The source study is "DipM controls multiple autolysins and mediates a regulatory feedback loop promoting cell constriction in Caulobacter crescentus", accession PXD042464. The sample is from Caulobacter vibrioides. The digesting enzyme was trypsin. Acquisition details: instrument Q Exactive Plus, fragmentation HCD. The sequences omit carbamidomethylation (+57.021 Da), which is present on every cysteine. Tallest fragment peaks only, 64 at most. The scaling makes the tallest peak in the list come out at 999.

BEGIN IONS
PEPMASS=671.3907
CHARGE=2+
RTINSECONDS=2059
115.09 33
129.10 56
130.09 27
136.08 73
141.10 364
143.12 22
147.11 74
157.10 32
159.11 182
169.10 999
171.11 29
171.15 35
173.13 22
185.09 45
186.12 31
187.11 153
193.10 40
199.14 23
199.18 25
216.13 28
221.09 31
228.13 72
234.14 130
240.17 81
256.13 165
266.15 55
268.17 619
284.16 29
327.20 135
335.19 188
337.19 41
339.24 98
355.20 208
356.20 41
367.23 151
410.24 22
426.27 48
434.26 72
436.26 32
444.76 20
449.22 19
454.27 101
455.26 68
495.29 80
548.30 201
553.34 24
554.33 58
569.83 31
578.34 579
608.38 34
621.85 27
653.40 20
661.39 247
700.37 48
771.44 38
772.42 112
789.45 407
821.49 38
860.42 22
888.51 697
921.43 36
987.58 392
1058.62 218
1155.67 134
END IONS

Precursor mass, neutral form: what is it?
Neutral mass = 2 × (m/z − 1.00728) = 1340.767 Da.

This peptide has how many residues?
The peptide has 13 residues.

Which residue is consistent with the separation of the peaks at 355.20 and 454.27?
For a gap of 99.07, the match is valine (V), with residue mass 99.07.

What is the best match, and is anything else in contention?
VSPAVVQINVTSK (prob. 0.99)

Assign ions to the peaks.
129.10: y1-H2O
130.09: y1-NH3
143.12: int. AV-CO
147.11: y1
157.10: int. SP-CO
159.11: a2
169.10: b2-H2O
171.11: int. AV
171.15: int. VV-CO
185.09: int. SP
187.11: b2
199.14: int. VV
216.13: y2-H2O
228.13: int. VQ
234.14: y2
256.13: int. SPA
266.15: b3-H2O
268.17: int. PAV
284.16: b3
327.20: a4
335.19: y3
337.19: b4-H2O
355.20: b4
367.23: int. PAVV
426.27: a5
434.26: y4
436.26: b5-H2O
444.76: y8^2
454.27: b5
455.26: int. VQIN
495.29: int. PAVVQ
548.30: y5
553.34: b6
569.83: y11-NH3^2
578.34: y11^2
608.38: int. PAVVQI
621.85: y12^2
661.39: y6
771.44: y7-H2O
772.42: y7-NH3
789.45: y7
888.51: y8
987.58: y9
1058.62: y10
1155.67: y11

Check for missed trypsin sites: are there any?
Missed cleavages: none.

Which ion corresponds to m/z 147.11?
At m/z 147.11 the ion is y1, which denotes the last residue (K), charge 1+.

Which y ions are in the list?
y1, y2, y3, y4, y5, y6, y7, y8, y9, y10, y11 and y12.